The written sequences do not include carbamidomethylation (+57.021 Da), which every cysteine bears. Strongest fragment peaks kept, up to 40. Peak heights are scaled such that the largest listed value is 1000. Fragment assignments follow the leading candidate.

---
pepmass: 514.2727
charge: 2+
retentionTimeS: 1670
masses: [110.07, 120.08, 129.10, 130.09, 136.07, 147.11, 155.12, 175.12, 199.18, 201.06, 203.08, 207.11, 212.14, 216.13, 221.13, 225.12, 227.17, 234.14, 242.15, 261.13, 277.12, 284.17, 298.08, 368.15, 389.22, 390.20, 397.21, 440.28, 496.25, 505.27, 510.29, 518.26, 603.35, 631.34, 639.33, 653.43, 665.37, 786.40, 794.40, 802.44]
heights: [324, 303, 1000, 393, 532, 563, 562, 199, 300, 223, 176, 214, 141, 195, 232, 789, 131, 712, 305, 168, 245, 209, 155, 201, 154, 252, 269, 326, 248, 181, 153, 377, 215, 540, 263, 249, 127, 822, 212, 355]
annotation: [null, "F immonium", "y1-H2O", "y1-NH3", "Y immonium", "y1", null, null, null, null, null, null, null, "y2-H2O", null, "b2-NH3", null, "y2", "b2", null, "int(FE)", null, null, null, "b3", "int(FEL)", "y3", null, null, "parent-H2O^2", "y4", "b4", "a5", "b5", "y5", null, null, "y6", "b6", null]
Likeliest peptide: [+26.0157]-SKFELYSK
Match probability: 90%
Error: -7.5 ppm
Matched intensity: 65%
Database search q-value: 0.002
Source protein: Peptidase, membrane zinc metallopeptidase, putative (Fjoh_0558, A5FMH1)
Protein positions: 25-32
Observed mass: 1026.531 Da

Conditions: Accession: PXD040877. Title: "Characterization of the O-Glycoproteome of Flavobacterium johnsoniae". Sample: Flavobacterium johnsoniae UW101. Experimental condition: strain: UW101; material: soluble fraction; extract: SDS-PAGE gel bands, trypsin digest. Proteolysis was carried out with trypsin. Analysis was carried out on Orbitrap Fusion Lumos.